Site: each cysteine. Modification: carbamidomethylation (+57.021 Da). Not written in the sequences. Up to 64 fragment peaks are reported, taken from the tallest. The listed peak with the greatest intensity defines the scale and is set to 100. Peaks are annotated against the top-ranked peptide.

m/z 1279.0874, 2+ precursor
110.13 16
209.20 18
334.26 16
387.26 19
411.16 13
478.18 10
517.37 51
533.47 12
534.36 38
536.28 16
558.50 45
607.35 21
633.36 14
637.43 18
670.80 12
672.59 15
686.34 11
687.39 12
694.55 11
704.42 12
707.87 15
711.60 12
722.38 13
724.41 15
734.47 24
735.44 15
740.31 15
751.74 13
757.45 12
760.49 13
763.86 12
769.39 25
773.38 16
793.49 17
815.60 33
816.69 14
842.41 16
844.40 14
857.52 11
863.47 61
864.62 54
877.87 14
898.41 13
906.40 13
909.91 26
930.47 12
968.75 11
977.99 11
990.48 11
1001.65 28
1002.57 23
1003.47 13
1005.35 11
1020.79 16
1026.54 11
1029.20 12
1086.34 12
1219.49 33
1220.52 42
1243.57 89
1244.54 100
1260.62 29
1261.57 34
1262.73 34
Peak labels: [(517.37, "y5"), (769.39, "y7"), (906.40, "y8"), (977.99, "y18 2+"), (1243.57, "y23 2+"), (740.31, "b7"), (722.38, "b7-H2O"), (793.49, "b8-H2O"), (110.13, "imm H")]
Plausible peptides:
1) ATDTLTHATAHAHEHGHHDAGQNK 0.90
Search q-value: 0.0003
Observed mass: 2556.160 Da

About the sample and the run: Origin (species): Salmonella phage SPN3US. Sample conditions: material: cells; medium: M9CA medium with glucose. Proteins were subjected to digestion with trypsin. These spectra were measured on Orbitrap Fusion Lumos. Expect fragment mass errors of up to 0.5 m/z.